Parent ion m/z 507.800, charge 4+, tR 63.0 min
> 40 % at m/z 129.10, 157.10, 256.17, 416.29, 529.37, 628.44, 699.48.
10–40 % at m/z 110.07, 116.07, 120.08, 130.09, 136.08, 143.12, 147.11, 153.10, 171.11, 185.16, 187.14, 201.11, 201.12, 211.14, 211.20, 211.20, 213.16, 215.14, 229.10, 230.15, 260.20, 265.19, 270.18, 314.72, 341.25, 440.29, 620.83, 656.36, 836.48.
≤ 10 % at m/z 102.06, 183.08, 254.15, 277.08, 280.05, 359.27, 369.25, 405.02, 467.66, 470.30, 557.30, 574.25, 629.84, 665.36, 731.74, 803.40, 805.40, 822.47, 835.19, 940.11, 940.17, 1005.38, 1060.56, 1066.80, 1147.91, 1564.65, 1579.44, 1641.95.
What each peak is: y1 (147.11) | y2 (260.20) | y3 (359.27) | y4 (416.29) | y5 (529.37) | y5++ (265.19) | y6 (628.44) | y6++ (314.72) | y7 (699.48) | b2 (157.10) | b3 (256.17) | b4 (369.25) | b5 (470.30) | b12++ (629.84) | b13++ (665.36) | y1-NH3 (130.09) | y3-H2O (341.25) | b12-H2O++ (620.83) | b13-H2O++ (656.36) | a2 (129.10) | internal AV-CO (143.12) | internal AV (171.11) | internal VL-CO (185.16) | internal LT-CO (187.14) | internal SL (201.12) | internal VL (213.16) | internal LT (215.14) | internal TK (230.15) | internal GVL (270.18) | internal EM[+15.9949] (277.08) | internal LTKP (440.29) | internal PSLEM[+15.9949] (574.25) | E immonium (102.06)
Best candidate: VGVLTKPSLEM[+15.9949]SAAVLGVLK 98%
Modified residues: oxidation on M11 | Bonds covered: 12 of 19 | Precursor neutral mass: 2027.171 Da | Residues the ladder does not order: V1-G2, K6-S12

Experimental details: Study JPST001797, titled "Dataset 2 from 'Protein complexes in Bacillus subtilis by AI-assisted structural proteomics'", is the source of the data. Organism(s): Bacillus subtilis subsp. subtilis str. 168. The sample: strain: 168; material: cell debris (insoluble fraction); treatment: in-cell crosslinking with DSSO; fraction: SCX 4, SEC 7. The sample was digested using trypsin. Mass spectrometer used: Q Exactive HF.